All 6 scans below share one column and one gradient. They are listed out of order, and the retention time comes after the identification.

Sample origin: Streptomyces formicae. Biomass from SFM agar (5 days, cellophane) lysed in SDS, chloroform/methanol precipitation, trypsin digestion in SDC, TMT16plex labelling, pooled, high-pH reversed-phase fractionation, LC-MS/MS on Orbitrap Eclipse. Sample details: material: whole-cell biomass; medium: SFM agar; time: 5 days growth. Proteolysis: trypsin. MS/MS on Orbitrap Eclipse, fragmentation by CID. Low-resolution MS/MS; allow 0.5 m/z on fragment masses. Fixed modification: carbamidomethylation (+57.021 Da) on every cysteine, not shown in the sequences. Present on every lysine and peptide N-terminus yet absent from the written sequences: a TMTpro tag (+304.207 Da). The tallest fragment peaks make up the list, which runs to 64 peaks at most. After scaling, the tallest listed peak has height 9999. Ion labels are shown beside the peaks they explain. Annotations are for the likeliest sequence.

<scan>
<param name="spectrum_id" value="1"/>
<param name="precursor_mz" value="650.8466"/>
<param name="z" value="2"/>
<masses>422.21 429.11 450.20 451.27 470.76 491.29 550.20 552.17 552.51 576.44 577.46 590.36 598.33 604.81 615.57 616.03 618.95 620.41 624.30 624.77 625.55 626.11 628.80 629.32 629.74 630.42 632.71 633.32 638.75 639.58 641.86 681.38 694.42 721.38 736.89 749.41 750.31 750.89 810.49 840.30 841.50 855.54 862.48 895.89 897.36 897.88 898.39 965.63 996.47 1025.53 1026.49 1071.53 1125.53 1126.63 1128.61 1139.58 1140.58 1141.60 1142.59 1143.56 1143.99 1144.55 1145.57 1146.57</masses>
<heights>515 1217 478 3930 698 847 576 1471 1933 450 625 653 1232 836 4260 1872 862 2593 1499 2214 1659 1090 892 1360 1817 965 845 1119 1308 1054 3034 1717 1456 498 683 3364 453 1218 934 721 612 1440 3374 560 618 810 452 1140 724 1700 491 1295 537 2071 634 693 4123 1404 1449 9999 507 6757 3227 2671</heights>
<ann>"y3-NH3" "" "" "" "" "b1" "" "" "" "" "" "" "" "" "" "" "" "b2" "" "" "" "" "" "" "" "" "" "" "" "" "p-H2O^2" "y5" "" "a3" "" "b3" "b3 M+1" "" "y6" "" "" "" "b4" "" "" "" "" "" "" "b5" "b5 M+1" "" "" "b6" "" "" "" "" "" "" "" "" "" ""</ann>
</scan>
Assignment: WEELYTR (99%)
Eluted at 72.1 min

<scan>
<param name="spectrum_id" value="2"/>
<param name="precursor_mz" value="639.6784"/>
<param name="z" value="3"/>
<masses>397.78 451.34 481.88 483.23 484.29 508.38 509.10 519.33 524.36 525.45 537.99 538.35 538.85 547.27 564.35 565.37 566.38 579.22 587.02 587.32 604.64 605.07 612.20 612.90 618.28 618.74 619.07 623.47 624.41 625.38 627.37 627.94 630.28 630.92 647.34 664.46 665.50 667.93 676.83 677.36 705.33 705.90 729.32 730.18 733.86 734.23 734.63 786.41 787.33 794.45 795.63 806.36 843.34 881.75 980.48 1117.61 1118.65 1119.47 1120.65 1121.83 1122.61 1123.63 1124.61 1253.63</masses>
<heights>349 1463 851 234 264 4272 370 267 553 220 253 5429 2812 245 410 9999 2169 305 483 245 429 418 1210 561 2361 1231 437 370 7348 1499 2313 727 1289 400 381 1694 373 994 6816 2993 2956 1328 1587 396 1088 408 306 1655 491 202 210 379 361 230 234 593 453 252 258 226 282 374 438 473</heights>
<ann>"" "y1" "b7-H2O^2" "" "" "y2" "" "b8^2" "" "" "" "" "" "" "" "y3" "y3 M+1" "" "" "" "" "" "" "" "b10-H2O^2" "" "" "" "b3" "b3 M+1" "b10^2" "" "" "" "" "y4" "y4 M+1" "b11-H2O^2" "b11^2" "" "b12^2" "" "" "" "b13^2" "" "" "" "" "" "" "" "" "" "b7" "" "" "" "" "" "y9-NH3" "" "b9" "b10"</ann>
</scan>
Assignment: GYVPGSDGSEVGGK (99%)
Eluted at 56.8 min

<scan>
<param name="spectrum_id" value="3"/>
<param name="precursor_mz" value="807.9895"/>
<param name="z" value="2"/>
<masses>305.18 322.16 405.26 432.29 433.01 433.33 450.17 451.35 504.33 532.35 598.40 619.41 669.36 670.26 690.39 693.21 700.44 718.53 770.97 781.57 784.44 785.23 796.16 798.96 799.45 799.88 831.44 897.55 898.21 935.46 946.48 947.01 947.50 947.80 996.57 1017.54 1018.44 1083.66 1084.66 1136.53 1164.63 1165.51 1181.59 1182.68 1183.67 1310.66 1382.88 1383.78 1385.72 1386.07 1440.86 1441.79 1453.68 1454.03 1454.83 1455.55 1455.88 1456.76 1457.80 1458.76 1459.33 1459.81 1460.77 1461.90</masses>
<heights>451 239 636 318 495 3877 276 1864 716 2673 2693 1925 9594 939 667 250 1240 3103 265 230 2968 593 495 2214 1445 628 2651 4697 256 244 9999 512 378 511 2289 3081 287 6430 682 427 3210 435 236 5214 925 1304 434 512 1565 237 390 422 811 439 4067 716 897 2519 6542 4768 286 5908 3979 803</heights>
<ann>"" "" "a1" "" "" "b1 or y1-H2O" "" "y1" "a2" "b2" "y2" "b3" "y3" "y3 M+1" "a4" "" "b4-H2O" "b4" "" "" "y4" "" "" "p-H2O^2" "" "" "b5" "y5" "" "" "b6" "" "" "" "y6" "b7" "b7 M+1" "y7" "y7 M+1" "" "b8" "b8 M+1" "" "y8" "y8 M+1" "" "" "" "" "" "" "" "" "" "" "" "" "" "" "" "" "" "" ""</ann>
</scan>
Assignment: QVSVLDAFK (99%)
Eluted at 84.5 min

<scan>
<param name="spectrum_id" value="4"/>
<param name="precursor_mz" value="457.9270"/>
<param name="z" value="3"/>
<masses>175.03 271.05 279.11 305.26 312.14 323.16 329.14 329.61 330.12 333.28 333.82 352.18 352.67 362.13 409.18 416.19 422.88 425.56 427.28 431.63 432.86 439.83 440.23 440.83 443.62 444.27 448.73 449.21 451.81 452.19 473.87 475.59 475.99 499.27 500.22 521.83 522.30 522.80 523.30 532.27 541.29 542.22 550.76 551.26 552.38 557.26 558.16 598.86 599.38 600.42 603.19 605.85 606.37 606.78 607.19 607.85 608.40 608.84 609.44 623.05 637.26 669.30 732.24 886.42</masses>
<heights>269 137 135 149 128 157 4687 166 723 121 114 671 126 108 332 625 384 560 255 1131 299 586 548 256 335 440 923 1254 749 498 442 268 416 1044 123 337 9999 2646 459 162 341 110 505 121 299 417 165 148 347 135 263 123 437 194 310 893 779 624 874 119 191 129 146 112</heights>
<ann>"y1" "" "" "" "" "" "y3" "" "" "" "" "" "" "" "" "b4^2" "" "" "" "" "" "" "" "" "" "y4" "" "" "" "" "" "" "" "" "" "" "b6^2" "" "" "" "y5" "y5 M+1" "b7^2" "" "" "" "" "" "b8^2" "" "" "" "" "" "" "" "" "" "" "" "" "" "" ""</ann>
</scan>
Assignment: RLEQPDGPR (99%)
Eluted at 36.6 min

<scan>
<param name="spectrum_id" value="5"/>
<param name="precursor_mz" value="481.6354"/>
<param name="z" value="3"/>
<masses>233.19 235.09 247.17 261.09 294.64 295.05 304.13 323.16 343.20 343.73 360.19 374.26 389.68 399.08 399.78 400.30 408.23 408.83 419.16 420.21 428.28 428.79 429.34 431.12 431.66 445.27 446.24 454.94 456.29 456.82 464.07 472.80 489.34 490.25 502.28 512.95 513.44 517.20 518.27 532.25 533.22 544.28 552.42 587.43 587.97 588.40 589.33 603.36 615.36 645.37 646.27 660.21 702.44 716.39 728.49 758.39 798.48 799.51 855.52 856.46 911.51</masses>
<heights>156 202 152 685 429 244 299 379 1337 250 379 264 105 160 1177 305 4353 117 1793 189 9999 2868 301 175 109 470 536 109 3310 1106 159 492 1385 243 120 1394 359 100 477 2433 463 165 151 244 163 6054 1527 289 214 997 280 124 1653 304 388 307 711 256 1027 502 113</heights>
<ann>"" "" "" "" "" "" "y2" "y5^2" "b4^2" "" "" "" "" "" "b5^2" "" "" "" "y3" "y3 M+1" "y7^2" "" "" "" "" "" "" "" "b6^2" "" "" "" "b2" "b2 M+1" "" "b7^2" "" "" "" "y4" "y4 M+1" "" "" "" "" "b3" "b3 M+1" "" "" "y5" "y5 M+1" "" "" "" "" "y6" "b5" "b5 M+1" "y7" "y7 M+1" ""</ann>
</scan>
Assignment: ALVPLLLDER (99%)
Eluted at 94.8 min

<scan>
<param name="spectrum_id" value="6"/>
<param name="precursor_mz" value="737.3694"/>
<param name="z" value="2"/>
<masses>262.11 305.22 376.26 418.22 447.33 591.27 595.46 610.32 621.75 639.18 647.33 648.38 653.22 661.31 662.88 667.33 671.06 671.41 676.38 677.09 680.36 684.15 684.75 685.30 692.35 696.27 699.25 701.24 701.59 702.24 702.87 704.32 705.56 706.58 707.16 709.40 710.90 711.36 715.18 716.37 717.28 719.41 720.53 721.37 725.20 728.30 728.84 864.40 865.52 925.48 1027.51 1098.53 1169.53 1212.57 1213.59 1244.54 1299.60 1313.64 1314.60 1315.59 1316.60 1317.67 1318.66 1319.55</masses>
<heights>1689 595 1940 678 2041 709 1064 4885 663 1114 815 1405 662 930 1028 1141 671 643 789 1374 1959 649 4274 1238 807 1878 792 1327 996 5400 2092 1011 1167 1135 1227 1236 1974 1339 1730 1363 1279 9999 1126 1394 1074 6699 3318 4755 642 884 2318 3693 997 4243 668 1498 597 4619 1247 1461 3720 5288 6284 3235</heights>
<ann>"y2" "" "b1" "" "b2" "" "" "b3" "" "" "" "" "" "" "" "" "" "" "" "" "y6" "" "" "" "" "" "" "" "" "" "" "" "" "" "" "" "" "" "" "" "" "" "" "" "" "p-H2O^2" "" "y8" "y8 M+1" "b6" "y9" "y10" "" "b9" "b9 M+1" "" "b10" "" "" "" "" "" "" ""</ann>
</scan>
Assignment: AAYPSMSAESR (99%)
Eluted at 49.5 min